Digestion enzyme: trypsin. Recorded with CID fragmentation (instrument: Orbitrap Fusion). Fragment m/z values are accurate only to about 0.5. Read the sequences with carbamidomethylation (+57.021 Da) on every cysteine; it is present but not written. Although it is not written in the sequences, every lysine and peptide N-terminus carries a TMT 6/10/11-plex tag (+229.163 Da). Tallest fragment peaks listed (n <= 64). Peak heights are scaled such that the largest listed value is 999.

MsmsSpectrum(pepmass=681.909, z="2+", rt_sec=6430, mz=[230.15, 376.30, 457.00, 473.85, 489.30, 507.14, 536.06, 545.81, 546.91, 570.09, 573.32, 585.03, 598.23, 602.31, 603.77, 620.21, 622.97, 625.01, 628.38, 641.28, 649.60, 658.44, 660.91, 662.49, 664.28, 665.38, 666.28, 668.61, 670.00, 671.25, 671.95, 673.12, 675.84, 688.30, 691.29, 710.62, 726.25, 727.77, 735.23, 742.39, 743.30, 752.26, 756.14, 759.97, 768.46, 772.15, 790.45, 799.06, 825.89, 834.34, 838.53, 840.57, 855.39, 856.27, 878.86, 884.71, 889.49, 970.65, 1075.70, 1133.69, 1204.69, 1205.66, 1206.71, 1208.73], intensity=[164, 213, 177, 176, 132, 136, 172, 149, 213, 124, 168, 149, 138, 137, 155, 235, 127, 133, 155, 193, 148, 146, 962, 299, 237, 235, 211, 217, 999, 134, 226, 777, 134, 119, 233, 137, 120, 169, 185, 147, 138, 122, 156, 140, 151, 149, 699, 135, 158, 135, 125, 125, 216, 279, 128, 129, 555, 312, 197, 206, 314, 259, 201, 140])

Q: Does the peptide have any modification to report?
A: No, none.

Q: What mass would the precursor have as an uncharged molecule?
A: Take the m/z, subtract 1.00728, multiply what remains by 2, and you get 1361.803 Da.

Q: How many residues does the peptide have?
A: It has 9 residues.

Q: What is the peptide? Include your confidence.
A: YNLAVVWLR - very strong

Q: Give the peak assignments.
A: [(489.30, "b2-H2O"), (507.14, "b2"), (573.32, "y4"), (602.31, "b3-H2O"), (620.21, "b3"), (673.12, "prec-H2O++"), (691.29, "b4"), (790.45, "b5"), (889.49, "b6"), (970.65, "y8"), (1075.70, "b7")]

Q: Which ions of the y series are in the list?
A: y4 and y8.

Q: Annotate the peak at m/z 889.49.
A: m/z 889.49 = b6; the first 6 residues (YNLAVV), charge 1+.